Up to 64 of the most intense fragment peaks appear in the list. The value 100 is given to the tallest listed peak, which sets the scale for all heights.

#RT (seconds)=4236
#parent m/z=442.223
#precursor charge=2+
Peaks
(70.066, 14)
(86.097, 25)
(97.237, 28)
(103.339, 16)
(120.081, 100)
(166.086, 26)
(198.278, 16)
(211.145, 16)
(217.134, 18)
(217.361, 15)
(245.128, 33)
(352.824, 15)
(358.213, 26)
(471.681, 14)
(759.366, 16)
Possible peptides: {"LPFIC(+57.02)SF": 0.80}
Fragment matches:
70.066	imm. P
86.097	imm. L/I
120.081	imm. F
166.086	y1
211.145	b2
217.134	internal PF-CO
245.128	internal PF
358.213	b3

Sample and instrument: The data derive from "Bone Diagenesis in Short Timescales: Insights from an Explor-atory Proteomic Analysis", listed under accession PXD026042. The sample originates from Rattus rattus. Enzyme used for proteolysis: trypsin. The measurements were made on Q Exactive HF.